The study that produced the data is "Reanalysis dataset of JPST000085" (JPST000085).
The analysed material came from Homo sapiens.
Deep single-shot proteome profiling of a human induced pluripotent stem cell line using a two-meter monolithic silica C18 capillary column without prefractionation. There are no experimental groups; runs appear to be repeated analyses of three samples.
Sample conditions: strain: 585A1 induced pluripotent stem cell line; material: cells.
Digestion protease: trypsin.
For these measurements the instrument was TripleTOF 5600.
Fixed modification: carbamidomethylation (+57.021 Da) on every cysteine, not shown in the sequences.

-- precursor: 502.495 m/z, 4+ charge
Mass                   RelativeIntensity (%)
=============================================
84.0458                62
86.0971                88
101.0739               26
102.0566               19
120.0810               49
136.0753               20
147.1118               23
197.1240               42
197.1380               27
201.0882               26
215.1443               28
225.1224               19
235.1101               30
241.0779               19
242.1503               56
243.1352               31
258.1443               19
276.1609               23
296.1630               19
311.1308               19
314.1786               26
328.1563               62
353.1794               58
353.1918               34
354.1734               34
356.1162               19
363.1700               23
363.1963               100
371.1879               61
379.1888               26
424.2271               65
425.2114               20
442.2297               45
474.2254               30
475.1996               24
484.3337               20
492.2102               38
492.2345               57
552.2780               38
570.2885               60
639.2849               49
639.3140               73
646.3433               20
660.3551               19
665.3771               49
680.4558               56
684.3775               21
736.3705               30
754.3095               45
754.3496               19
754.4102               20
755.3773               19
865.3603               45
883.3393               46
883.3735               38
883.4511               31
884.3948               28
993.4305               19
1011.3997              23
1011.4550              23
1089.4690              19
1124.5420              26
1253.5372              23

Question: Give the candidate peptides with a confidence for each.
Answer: ELQAQIAELQEDFESEK
Confidence: firm
Competing matches: none

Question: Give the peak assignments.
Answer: y1 147.1118, y2 276.1609, y4 492.2345, y7 883.3735, y10 1253.5372, b2 243.1352, b3 371.1879, b4 442.2297, b5 570.2885, b7 754.4102, b8 883.4511, y2-H2O 258.1443, y4-H2O 474.2254, y4-NH3 475.1996, y7-H2O 865.3603, y8-H2O 993.4305, b2-H2O 225.1224, b3-H2O 353.1794, b4-H2O 424.2271, b4-NH3 425.2114, b5-H2O 552.2780, a1 102.0566, internal AE 201.0882, internal LQ 242.1503, immonium E-H2O 84.0458, immonium L/I 86.0971, immonium F 120.0810

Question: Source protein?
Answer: Myosin-10 (MYH10, P35580), residues 1115 to 1131.

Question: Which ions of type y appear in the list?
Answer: y1, y2, y4, y7 and y10.

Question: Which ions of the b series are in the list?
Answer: b2, b3, b4, b5, b7 and b8.